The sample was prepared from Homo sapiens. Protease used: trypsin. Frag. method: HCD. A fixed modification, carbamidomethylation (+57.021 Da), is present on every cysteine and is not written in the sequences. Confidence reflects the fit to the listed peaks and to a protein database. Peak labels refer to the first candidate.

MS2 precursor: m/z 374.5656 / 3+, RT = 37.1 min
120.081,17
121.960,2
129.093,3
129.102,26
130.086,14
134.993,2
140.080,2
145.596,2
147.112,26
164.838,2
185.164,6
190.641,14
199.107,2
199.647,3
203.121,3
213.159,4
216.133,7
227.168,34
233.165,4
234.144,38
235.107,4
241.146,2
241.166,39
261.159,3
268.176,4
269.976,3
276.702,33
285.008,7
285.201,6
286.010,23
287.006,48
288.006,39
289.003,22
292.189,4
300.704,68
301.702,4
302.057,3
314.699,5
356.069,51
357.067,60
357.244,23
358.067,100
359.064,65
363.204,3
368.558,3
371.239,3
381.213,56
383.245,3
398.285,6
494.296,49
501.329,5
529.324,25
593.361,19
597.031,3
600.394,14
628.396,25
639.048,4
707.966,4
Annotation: y1 (147.112); y2 (234.144); y3 (381.213); y4 (494.296); y5 (593.361); b2 (285.201); b3 (398.285); b3 2+ (199.647); b4 (529.324); b5 (628.396); b5 2+ (314.699); b6 2+ (371.239); y1-H2O (129.102); y1-NH3 (130.086); y2-H2O (216.133); y3-H2O (363.204); b2-NH3 (268.176); b3-H2O 2+ (190.641); a4 (501.329); a5 (600.394); parent-H2O 3+ (368.558); immonium F (120.081)
Rank 1: RKLMVIFSK, firm
PTMs: none | Formula: C52H92N14O11S | Theoretical neutral mass: 1120.6791 Da | Mass error: -3.6 ppm | Matched intensity: 35% | Cleavages seen: 7 of 8 | From protein: 45 kDa calcium-binding protein (SDF4, Q9BRK5) | Location: 101-109